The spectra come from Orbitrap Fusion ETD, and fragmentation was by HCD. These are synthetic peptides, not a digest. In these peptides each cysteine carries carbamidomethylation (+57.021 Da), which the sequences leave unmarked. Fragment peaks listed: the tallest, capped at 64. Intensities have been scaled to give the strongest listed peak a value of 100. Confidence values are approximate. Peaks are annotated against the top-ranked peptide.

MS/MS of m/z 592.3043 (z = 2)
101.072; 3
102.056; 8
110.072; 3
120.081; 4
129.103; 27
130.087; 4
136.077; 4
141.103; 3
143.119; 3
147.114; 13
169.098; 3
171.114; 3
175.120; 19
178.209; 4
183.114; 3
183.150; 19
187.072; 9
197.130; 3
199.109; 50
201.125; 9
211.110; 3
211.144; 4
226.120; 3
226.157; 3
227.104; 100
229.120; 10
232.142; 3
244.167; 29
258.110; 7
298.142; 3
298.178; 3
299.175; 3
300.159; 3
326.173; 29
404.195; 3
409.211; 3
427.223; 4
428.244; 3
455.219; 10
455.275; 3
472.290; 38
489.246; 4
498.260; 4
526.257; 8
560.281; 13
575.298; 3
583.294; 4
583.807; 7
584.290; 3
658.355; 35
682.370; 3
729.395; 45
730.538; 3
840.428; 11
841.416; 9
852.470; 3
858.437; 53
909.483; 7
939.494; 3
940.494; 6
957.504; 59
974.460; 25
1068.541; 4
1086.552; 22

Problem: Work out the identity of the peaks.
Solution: y1 +R at 175.120; y4 +PSL at 472.290; y6 +GE at 658.355; y7 +A at 729.395; y8 +E at 858.437; y9 +V at 957.504; y10 +E at 1086.552; b2 +PE at 227.104; b3 +V at 326.173; b4 +E at 455.219; b5 +A at 526.257; y8-H2O at 840.428; y8-NH3 at 841.416; y9-H2O at 939.494; y9-NH3 at 940.494; y10-H2O at 1068.541; a2 at 199.109; a3 at 298.178; a4 at 427.223; a5 at 498.260; int SL-H2O at 183.114; int GE at 187.072; int SL at 201.125; int EV-H2O at 211.110; int EV at 229.120; int EAG at 258.110; int VEA at 300.159; immonium E at 102.056

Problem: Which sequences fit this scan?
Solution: {"PEVEAGEPSLR": 0.99}

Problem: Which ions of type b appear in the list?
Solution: b2, b3, b4 and b5.

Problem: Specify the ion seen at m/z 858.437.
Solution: Ion: y8. m/z: 858.437. Corresponds to the last 8 residues (EAGEPSLR), charge 1+.

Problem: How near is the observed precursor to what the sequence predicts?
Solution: Theoretical m/z = 592.3013, thus error = +5.0 ppm.

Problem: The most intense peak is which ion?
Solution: You are looking at b2 at m/z 227.104, which corresponds to the first 2 residues (PE), charge 1+.